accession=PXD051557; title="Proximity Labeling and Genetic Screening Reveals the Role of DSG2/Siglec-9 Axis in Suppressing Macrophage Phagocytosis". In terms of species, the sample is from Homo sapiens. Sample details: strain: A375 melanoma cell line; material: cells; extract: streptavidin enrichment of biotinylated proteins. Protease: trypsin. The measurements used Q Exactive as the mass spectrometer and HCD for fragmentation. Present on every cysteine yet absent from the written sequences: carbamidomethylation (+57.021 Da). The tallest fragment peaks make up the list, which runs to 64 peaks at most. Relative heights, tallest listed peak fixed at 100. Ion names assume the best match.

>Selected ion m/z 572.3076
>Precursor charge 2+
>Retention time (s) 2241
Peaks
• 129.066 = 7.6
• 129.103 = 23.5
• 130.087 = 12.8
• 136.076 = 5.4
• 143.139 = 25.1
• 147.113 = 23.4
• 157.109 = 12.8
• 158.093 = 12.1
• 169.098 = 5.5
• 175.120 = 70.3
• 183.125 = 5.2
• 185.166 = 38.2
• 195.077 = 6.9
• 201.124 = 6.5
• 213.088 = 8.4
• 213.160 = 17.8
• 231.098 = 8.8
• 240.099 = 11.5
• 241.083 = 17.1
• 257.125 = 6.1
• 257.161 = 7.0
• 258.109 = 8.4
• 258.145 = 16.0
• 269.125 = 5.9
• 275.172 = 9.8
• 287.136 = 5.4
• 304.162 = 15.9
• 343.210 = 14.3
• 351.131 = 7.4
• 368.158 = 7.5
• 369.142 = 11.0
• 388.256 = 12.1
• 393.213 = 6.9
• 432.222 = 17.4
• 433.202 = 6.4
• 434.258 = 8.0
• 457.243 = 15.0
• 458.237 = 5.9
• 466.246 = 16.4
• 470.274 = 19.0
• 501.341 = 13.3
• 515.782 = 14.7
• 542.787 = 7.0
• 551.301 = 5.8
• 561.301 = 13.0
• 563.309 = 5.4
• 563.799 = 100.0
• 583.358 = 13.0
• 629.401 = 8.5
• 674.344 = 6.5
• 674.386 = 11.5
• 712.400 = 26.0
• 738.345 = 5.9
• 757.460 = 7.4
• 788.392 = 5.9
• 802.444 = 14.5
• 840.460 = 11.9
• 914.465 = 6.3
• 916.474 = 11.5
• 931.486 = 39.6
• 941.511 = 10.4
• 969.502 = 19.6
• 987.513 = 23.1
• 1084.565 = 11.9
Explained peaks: 175.120 -> y(1)+, 304.162 -> y(2)+, 432.222 -> y(3)+, 674.344 -> y(5)+, 916.474 -> y(7)+, 987.513 -> y(8)+, 470.274 -> b(4)+, 583.358 -> b(5)+, 712.400 -> b(6)+, 840.460 -> b(7)+, 969.502 -> b(8)+, 157.109 -> y(1)-H2O+, 158.093 -> y(1)-NH3+, 287.136 -> y(2)-NH3+, 941.511 -> a(8)+, 563.309 -> precursor-H2O++, 563.799 -> precursor-NH3++
Potential peptides:
- RALELEQER (prob. 0.90)
Mass error: -3.3 ppm | Intensity explained: 41% | Bonds covered: 7 of 8 | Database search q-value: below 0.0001 | Protein: Moesin (MSN, P26038) | Measured neutral mass: 1142.601 Da | Residues the ladder does not order: L3-E4